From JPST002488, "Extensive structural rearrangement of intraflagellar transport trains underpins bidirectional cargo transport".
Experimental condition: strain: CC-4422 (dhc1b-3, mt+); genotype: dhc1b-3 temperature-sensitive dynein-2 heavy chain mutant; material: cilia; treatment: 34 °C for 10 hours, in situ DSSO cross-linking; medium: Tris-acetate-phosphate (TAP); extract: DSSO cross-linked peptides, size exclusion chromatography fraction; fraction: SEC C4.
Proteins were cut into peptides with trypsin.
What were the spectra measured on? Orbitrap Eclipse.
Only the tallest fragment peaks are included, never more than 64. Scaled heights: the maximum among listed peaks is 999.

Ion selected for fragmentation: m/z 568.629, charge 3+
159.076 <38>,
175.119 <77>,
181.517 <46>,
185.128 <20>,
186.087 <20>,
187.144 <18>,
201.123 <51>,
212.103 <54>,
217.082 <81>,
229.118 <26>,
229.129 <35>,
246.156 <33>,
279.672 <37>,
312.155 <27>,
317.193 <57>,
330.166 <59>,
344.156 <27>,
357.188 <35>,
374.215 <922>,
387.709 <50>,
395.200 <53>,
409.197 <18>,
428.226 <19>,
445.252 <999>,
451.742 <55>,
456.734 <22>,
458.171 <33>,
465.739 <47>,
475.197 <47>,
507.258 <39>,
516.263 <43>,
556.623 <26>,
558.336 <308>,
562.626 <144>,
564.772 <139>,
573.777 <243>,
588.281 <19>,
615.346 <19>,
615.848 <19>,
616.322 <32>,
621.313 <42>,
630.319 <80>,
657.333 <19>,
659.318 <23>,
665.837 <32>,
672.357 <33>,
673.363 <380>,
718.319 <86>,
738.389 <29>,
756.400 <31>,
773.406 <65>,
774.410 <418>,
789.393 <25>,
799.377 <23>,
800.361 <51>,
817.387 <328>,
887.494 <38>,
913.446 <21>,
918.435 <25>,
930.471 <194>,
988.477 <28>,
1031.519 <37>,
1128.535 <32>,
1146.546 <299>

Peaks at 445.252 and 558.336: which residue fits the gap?
The difference is 113.084, which corresponds to leucine or isoleucine (L/I), residue mass 113.084.

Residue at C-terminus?
R (arginine).

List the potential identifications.
GTANMKDVLTDLAGAAR
ID confidence: confident, 99%

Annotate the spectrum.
{"b2+": 159.076, "y1+": 175.119, "int(LA)": 185.128, "int(AN)": 186.087, "int(DL-CO)": 201.123, "b3-H2O+": 212.103, "int(TD)": 217.082, "int(DL)": 229.118, "y2-NH3+": 229.129, "y2+": 246.156, "y6++": 279.672, "int(LTD-H2O)": 312.155, "y3+": 317.193, "int(LTD)": 330.166, "b4+": 344.156, "y4-NH3+": 357.188, "y4+": 374.215, "y8++": 387.709, "b8++": 409.197, "y5-NH3+": 428.226, "y5+": 445.252, "b9-H2O++": 456.734, "b5-NH3+": 458.171, "b9++": 465.739, "b5+": 475.197, "b10-H2O++": 507.258, "b10++": 516.263, "y6+": 558.336, "precursor-H2O+++": 562.626, "b11-H2O++": 564.772, "b11++": 573.777, "y12++": 615.346, "y12++ isotope": 615.848, "b12-H2O++": 621.313, "b12++": 630.319, "b13++": 665.837, "y13-NH3++": 672.357, "y7+": 673.363, "b7+": 718.319, "y8-H2O+": 756.400, "y15++": 773.406, "y8+": 774.410, "a8+": 789.393, "b8-H2O+": 799.377, "b8-NH3+": 800.361, "b8+": 817.387, "y9+": 887.494, "b9-NH3+": 913.446, "b9+": 930.471, "b10+": 1031.519, "b11-H2O+": 1128.535, "b11+": 1146.546}

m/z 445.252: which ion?
The signal at m/z 445.252 corresponds to y5+, namely the last 5 residues (AGAAR), charge 1+.

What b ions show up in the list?
b2, b4, b5, b7, b8, b9, b10, b11, b12 and b13.

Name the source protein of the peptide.
Fungal lipase-type domain-containing protein (CHLRE_09g390615v5, A0A2K3DE56), residues 200 to 216.

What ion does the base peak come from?
Ion y5+ is the peak at m/z 445.252: the last 5 residues (AGAAR), charge 1+.